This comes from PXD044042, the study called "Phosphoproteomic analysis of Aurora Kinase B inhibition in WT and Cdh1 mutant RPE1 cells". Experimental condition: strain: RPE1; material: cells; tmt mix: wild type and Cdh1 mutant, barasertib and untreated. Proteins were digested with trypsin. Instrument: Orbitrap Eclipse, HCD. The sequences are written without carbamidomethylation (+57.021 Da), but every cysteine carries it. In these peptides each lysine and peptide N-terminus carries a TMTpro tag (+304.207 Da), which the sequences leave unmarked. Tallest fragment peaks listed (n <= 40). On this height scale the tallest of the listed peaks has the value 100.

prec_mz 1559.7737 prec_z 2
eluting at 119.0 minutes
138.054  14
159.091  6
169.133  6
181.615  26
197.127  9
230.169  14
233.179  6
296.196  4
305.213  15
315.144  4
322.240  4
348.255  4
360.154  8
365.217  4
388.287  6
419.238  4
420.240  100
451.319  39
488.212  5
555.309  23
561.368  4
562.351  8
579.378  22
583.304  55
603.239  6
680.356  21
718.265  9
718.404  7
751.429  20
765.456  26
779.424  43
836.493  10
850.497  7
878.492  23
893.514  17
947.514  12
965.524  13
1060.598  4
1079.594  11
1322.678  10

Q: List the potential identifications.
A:
1. DYPVVSIEDPFDQDDWGAWQK, secure, 99%

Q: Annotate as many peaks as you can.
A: 420.240 is b1, 583.304 is b2, 779.424 is b4, 451.319 is y1, 765.456 is y3, 878.492 is b5, 555.309 is a2, 579.378 is y2, 680.356 is b3, 751.429 is a4, 893.514 is y5, 305.213 is intact tag, 965.524 is b6, 947.514 is b6-H2O, 1079.594 is y6, 1322.678 is b9, 836.493 is y4, 718.265 is int PFDQDD, 197.127 is int PV, 360.154 is int DPF, 562.351 is y2-NH3, 850.497 is a5, 159.091 is immonium W, 603.239 is int PFDQD, 169.133 is int PV-CO, 488.212 is int PFDQ, 561.368 is y2-H2O, 296.196 is int PVV, 315.144 is int WQ, 1060.598 is b7-H2O